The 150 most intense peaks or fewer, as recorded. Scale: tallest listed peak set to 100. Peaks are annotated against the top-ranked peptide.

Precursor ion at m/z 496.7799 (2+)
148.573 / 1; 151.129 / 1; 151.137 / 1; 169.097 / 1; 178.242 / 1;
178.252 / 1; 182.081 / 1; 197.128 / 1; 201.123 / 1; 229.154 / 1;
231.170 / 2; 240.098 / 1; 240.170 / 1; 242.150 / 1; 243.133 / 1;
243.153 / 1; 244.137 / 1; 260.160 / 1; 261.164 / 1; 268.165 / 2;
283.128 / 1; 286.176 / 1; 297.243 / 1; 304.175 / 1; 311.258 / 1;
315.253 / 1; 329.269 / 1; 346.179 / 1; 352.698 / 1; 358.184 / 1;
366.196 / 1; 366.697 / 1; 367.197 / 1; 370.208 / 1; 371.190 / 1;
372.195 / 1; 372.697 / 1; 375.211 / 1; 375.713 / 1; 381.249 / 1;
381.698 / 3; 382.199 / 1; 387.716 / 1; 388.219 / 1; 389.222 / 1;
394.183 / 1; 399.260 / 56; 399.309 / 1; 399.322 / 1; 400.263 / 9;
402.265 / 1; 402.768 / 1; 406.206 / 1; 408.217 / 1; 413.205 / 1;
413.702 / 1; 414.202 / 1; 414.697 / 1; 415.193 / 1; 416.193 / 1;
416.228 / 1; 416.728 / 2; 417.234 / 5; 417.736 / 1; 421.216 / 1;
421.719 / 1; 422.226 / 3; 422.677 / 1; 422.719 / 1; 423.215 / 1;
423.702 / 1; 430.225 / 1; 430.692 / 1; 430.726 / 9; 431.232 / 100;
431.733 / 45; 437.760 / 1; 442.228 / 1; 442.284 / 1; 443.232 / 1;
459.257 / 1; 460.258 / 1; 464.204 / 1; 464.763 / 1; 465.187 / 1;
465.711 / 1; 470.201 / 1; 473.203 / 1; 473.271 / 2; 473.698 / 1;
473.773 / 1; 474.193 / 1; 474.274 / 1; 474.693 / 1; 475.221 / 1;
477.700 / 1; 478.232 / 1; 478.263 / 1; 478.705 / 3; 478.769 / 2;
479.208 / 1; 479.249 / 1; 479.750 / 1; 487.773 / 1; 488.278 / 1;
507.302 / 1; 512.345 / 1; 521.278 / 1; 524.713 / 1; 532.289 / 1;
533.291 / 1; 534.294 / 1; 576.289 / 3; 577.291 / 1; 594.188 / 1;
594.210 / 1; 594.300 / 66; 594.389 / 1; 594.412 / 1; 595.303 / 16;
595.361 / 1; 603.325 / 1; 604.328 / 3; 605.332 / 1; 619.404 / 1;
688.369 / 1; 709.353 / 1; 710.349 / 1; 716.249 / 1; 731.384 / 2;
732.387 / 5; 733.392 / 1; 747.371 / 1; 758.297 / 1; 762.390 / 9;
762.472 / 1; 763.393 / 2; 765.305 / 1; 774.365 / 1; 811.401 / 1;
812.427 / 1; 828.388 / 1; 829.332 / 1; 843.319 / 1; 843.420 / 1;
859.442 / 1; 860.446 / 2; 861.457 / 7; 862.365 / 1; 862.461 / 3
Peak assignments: 231.170 y2 +VL, 399.260 y4 +PA, 512.345 y5 +I, 394.183 b3 +HQQ, 594.300 b5 +SI, 346.179 b6^2 +P, 762.390 b7 +A, 381.698 b7^2, 861.457 b8 +V, 431.232 b8^2, 381.249 y4-H2O, 576.289 b5-H2O, 422.226 b8-H2O^2, 422.719 b8-NH3^2, 487.773 p-H2O^2, 169.097 int. PA, 201.123 int. SI, 268.165 int. PAV, 382.199 b7^2 iso1, 400.263 y4 iso1, 431.733 b8^2 iso1, 488.278 p-H2O^2 iso1, 577.291 b5-H2O iso1, 595.303 b5 iso1, 763.393 b7 iso1, 862.461 b8 iso1
Possible sequences:
- HQQSIPAVL [0.90]
Molecular formula: C44H73N13O13; Monoisotopic mass: 991.5451 Da; Cleavages seen: 6 of 8; Protein: V-type proton ATPase subunit F (ATP6V1F, Q16864); Taxon: Homo sapiens; Precursor neutral mass: 991.545 Da; Order not fixed by the main ion series: H1-Q3
Another precursor seems to contribute: FRDIAQQL, 2+, precursor 495.77. Ions: 260.160 y2, 304.175 b2, 388.219 y3, 459.257 y4, 532.289 b4, 603.325 b5, 731.384 b6, 859.442 b7

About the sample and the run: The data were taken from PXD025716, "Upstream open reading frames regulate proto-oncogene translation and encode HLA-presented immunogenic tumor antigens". The sample derives from Homo sapiens. Digestion: none; peptides measured without protease treatment. For these spectra the fragmentation method was CID.